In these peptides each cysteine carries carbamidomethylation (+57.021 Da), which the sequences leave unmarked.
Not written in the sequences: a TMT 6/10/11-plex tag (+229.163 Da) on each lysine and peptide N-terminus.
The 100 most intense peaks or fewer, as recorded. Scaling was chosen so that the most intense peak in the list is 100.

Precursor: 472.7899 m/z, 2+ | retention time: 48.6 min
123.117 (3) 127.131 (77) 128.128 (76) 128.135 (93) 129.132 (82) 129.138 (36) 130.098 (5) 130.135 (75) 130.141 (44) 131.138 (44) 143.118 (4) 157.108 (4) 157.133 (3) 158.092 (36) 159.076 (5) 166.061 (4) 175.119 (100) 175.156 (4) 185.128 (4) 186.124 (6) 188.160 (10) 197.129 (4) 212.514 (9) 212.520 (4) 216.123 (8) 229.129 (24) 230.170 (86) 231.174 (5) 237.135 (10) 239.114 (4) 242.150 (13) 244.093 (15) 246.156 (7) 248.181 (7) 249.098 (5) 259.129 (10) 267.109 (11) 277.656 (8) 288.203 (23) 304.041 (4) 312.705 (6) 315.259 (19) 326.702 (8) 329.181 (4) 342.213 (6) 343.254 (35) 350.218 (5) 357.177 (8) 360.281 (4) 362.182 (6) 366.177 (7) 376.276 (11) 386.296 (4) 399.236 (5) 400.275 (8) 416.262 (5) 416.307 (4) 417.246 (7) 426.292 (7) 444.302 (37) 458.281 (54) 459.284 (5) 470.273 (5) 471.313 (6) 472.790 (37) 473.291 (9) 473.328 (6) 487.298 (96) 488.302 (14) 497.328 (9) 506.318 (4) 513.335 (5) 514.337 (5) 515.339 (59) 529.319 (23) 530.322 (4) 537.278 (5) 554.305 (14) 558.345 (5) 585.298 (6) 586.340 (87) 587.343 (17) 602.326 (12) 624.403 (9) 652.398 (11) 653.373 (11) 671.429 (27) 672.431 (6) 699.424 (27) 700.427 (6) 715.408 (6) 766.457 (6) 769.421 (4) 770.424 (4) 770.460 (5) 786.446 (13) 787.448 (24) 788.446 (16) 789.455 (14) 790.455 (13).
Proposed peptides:
1. LDAGLAR	confident
Mods: only the fixed ones
Calculated mass: 943.5654 Da
Precursor mass error: -0.1 ppm
Share of listed intensity explained: 73%
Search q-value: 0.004
Taxon: Mus musculus
Neutral mass: 943.565 Da
Interpreted peaks: 127.131 reporter ion, 128.128 reporter ion, 128.135 reporter ion, 129.132 reporter ion, 129.138 reporter ion, 130.135 reporter ion, 130.141 reporter ion, 131.138 reporter ion, 157.108 y1-H2O, 157.133 int(LA-CO), 158.092 y1-NH3, 175.119 y1, 185.128 int(LA), 229.129 y2-NH3, 230.170 intact tag, 231.174 intact tag isotope, 242.150 int(AGL), 244.093 int(DAG), 246.156 y2, 315.259 a1, 342.213 y3-NH3, 343.254 b1, 357.177 int(DAGL), 399.236 y4-NH3, 416.262 y4, 458.281 b2, 459.284 b2 isotope, 470.273 y5-NH3, 472.790 p 2+, 473.291 p 2+ isotope, 487.298 y5, 488.302 y5 isotope, 529.319 b3, 530.322 b3 isotope, 558.345 a4, 585.298 y6-NH3, 586.340 b4, 587.343 b4 isotope, 602.326 y6, 671.429 a5, 672.431 a5 isotope, 699.424 b5, 700.427 b5 isotope, 770.460 b6

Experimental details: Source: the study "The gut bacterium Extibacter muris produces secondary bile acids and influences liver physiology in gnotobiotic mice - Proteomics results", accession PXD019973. Origin (species): Mus musculus. Recorded for this sample: material: liver. Enzymatic digestion was performed using trypsin. The measurements were made on Q Exactive HF.